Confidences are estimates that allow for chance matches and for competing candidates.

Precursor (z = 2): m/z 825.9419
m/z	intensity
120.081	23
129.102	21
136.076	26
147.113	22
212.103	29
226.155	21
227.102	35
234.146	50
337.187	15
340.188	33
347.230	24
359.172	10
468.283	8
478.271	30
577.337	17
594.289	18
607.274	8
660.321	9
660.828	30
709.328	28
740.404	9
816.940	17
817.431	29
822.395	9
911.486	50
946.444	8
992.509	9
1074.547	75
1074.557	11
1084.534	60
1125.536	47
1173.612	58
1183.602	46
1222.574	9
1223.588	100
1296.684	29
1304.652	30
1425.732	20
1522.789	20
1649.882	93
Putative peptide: KPEIVSDAAYVMLSK (99%)
Chemical formula: C74H123N17O23S | Precursor mass error: -0.4 ppm | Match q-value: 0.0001 | Taxon: Trichoplusia ni | Measured neutral mass: 1649.869 Da | Order taken from the database: S6-A9
Annotated peaks: {"y1-H2O": 129.102, "Imm-Y": 136.076, "y1": 147.113, "b2": 226.155, "internal PE": 227.102, "y2": 234.146, "b3-H2O": 337.187, "internal PEI": 340.188, "y3": 347.230, "b4": 468.283, "y4": 478.271, "y5": 577.337, "y6": 740.404, "precursor-H2O++": 816.940, "precursor-NH3++": 817.431, "b9": 911.486, "b10": 1074.547, "y10": 1084.534, "b11": 1173.612, "y11": 1183.602, "y12": 1296.684, "b12": 1304.652, "y13": 1425.732, "y14": 1522.789}

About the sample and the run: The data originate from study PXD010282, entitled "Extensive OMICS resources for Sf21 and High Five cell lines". The study covers Spodoptera frugiperda and Trichoplusia ni. The digesting enzyme was trypsin. These are deconvoluted peaks, so an ion of higher charge, the precursor included, can appear at its 1+ m/z.